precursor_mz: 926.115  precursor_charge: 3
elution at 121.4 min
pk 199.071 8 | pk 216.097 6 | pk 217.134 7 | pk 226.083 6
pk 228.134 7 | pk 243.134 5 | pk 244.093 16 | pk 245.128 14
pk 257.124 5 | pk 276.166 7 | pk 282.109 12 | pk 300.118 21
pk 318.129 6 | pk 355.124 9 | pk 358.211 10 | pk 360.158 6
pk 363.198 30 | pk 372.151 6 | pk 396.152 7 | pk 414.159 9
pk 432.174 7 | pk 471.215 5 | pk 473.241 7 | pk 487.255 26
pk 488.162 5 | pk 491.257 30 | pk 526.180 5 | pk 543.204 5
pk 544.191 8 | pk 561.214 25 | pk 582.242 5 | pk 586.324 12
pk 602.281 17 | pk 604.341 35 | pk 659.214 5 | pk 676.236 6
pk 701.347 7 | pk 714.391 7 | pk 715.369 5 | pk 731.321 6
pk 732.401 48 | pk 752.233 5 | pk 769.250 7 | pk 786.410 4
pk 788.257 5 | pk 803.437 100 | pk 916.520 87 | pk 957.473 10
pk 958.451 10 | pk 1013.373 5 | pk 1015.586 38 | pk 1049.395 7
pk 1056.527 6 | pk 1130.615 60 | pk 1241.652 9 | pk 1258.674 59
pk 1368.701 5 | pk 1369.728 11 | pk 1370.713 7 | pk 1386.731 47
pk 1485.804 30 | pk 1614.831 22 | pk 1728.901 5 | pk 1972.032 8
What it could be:
* [+42.0106]-SSTNEEDPFLEVQQDVLAQLQSTR, probability 0.99
Modifications: acetylation on the N-terminus | Theoretical neutral mass: 2775.3199 Da | Precursor neutral mass: 2775.323 Da | Residues the ladder does not order: S1-T3, E6-D7, P8-F9, T23-R24
Fragment assignments:
mz,ion
199.071,b2-H2O
216.097,int TN
217.134,int PF-CO
226.083,int NE-H2O
228.134,int VQ
243.134,int LE
244.093,int NE
245.128,int PF
257.124,int QQ
276.166,y2
300.118,b3-H2O
318.129,b3
358.211,int PFL
360.158,int DPF
363.198,y3
372.151,int QQD
414.159,b4-H2O
432.174,b4
473.241,y4-H2O
487.255,int PFLE
488.162,int NEED
491.257,y4
543.204,b5-H2O
544.191,b5-NH3
561.214,b5
586.324,y5-H2O
604.341,y5
714.391,y6-H2O
715.369,y6-NH3
732.401,y6
786.410,y7-NH3
788.257,b7-NH3
803.437,y7
916.520,y8
1015.586,y9
1049.395,b9
1130.615,y10
1241.652,y11-NH3
1258.674,y11
1386.731,y12
1485.804,y13
1614.831,y14
1972.032,y17

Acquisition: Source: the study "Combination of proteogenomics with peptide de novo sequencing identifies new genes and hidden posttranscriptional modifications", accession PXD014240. Derived from Sordaria macrospora. Conditions of this sample: strain: R19027 (wild type); genotype: wild type; genome: PRJNA391581; material: mycelium; time: 7 days; medium: BMM liquid medium; method: trypsin digestion, pH 8. The digesting enzyme was trypsin.